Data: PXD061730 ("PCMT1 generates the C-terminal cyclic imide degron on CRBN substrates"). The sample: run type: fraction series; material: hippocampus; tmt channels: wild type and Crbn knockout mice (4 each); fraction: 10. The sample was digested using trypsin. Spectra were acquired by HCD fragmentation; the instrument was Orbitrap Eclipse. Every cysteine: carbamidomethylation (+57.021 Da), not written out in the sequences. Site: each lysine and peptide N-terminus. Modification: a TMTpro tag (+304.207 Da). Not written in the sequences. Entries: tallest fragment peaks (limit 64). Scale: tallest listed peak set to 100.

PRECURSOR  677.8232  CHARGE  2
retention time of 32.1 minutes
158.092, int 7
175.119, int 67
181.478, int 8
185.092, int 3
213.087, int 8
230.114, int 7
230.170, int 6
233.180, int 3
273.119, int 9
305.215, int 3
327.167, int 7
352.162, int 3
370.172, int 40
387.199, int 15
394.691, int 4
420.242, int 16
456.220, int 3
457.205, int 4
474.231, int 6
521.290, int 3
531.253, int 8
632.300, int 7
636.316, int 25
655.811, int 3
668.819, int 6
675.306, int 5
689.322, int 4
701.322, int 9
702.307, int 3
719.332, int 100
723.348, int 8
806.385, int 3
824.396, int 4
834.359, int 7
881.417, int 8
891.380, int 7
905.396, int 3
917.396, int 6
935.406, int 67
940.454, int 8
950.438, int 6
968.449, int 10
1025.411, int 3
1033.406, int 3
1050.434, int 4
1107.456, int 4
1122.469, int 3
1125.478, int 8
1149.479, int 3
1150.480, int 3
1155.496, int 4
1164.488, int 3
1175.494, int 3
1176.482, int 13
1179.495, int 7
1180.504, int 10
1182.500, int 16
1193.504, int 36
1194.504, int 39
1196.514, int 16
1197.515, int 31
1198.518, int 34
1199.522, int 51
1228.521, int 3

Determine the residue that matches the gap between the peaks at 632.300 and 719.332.
They sit 87.032 apart, and that matches serine (S) (residue mass 87.032).

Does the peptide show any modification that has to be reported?
No reportable modification.

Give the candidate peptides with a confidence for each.
DTDSTGSPDR
ID confidence: very high, 99%
Close rivals: -

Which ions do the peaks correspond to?
| m/z | ion |
|---|---|
| 158.09 | y(1)-17 |
| 175.12 | y(1) |
| 185.09 | int. SP |
| 213.09 | int. PD |
| 273.12 | y(2)-17 |
| 305.22 | intact tag |
| 370.17 | y(3)-17 |
| 387.20 | y(3) |
| 420.24 | b(1) |
| 456.22 | y(4)-18 |
| 457.21 | y(4)-17 |
| 474.23 | y(4) |
| 521.29 | b(2) |
| 531.25 | y(5) |
| 632.30 | y(6) |
| 636.32 | b(3) |
| 668.82 | precursor-18^2+ |
| 701.32 | y(7)-18 |
| 702.31 | y(7)-17 |
| 719.33 | y(7) |
| 723.35 | b(4) |
| 806.39 | b(5)-18 |
| 824.40 | b(5) |
| 834.36 | y(8) |
| 881.42 | b(6) |
| 917.40 | y(9)-18 |
| 935.41 | y(9) |
| 940.45 | a(7) |
| 950.44 | b(7)-18 |
| 968.45 | b(7) |

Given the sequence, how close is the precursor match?
Compared with the calculated m/z (677.8239), the error amounts to -1.1 ppm.

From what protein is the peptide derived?
SH3-containing GRB2-like protein 3-interacting protein 1 (SGIP1, Q9BQI5, Homo sapiens), residues 21 to 30; number of other genes with the same peptide: 1.

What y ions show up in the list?
y1, y3, y4, y5, y6, y7, y8 and y9.